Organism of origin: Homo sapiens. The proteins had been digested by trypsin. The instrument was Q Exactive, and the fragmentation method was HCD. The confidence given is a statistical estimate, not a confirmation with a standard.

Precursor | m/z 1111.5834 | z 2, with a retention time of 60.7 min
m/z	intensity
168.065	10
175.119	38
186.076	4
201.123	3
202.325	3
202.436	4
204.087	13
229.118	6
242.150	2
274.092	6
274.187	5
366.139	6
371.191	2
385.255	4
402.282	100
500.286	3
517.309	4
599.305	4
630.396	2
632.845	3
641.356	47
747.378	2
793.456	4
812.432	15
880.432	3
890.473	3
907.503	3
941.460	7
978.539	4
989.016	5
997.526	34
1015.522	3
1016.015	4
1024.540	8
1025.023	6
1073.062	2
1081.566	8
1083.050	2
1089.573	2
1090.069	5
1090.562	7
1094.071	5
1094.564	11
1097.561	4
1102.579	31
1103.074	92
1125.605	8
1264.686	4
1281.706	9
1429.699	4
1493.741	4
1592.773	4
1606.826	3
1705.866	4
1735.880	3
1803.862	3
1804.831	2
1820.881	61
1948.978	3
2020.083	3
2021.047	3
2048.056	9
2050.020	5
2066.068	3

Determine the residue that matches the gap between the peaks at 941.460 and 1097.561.
The observed gap, 156.101, agrees with the residue mass of arginine (R), 156.101.

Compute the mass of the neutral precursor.
First m/z − 1.00728, then × 2: 2221.152 Da.

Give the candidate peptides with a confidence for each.
VELQELNDRFANYIDKVR, probability 99%

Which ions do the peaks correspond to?
175.119 is y1 | 201.123 is a2 | 229.118 is b2 | 242.150 is internal LQ | 274.187 is y2 | 371.191 is internal ELQ | 385.255 is y3-NH3 | 402.282 is y3 | 500.286 is y4-NH3 | 517.309 is y4 | 599.305 is b5 | 630.396 is y5 | 632.845 is y10-NH3 2+ | 641.356 is y10 2+ | 747.378 is y12-NH3 2+ | 793.456 is y6 | 812.432 is y13 2+ | 890.473 is y7-NH3 | 907.503 is y7 | 941.460 is b8 | 978.539 is y8 | 989.016 is y16-NH3 2+ | 997.526 is y16 2+ | 1015.522 is b17-H2O 2+ | 1016.015 is b17-NH3 2+ | 1097.561 is b9 | 1102.579 is precursor-H2O 2+ | 1103.074 is precursor-NH3 2+ | 1125.605 is y9 | 1264.686 is y10-NH3 | 1281.706 is y10 | 1429.699 is b12 | 1493.741 is y12-NH3 | 1592.773 is b13 | 1606.826 is y13-NH3 | 1705.866 is b14 | 1735.880 is y14-NH3 | 1803.862 is b15-NH3 | 1820.881 is b15 | 1948.978 is b16 | 2048.056 is b17

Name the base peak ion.
That's y3 at m/z 402.282, in other words the last 3 residues (KVR), charge 1+.

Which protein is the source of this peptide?
Vimentin (VIM, P08670), residues 105 to 122.